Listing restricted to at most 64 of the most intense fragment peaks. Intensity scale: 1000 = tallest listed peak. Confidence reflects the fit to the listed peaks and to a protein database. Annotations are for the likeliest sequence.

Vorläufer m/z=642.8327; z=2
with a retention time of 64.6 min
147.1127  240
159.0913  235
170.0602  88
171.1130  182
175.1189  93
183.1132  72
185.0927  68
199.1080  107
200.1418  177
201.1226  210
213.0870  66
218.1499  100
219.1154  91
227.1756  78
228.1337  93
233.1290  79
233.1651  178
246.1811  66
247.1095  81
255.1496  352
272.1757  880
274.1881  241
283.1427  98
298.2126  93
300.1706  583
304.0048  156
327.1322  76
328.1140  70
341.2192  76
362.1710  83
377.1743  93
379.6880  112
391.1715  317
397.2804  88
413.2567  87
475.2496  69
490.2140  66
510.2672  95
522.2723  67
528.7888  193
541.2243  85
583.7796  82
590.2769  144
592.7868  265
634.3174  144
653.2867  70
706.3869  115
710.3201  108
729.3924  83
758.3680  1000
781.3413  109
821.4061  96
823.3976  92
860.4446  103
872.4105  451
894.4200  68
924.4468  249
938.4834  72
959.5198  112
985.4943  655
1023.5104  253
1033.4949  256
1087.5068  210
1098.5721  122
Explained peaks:
147.11,y1 +K
218.15,y2 +A
475.25,y4 +QE
590.28,y5 +D
758.37,y7 +PA
379.69,y7^2+
872.41,y8 +N
985.49,y9 +L
1098.57,y10 +L
300.17,b2 +WL
413.26,b3 +L
201.12,y2-17
510.27,b4-17
272.18,a2
634.32,precursor-17^2+
227.18,int. LL
228.13,int. LN
341.22,int. LLN
541.22,int. PADQE
159.09,Imm-W
Proposed peptides:
#1 WLLNPADQEAK (near certain, 99%)
Modified residues: none
Molecular formula: C58H89N15O18
Calculated monoisotopic mass: 1283.6510 Da
Precursor error: -0.1 ppm
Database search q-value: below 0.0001
Protein match: Large ribosomal subunit protein uL30m (MRPL30, Q58DV5)
Residues the ladder does not order: P5-A6, Q8-E9
Likely also present: TPYTIM[+15.9949]FGPDK/2 at m/z 643.31, with b2 199.11, b3 362.17, y6 710.32, y7 823.40, y8 924.45, y9 1087.51

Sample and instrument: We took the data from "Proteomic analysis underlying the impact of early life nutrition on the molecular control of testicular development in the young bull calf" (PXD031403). Sampled organism(s): Bos taurus. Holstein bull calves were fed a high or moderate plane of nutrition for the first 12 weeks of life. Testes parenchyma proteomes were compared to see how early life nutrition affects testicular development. Sample conditions: material: testes parenchyma. Digestion was done with trypsin. Setup: Q Exactive, HCD.